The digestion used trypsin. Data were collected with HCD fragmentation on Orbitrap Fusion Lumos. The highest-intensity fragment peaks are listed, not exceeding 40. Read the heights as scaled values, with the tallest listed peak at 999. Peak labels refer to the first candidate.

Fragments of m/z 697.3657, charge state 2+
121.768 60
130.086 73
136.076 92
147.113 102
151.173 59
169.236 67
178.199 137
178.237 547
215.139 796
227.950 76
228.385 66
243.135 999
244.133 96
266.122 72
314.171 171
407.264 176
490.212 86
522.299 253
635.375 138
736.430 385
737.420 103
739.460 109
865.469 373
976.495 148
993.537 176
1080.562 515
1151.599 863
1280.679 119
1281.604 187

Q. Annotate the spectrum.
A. 147.11 y1 +K, 407.26 y3 +FL, 522.30 y4 +D, 635.38 y5 +L, 736.43 y6 +T, 865.47 y7 +E, 993.54 y8 +Q, 1080.56 y9 +S, 1151.60 y10 +A, 243.14 b2 +LE, 314.17 b3 +A, 130.09 y1-NH3, 976.50 y8-NH3, 215.14 a2

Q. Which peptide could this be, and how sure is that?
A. {"LEASQETLDFLK": "99%"}

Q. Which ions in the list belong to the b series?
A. b2 and b3.

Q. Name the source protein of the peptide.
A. Uncharacterized protein (I4F81_008956, A0ACC3C8C5, Pyropia yezoensis), residues 23 to 34.

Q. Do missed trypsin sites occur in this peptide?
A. No, none.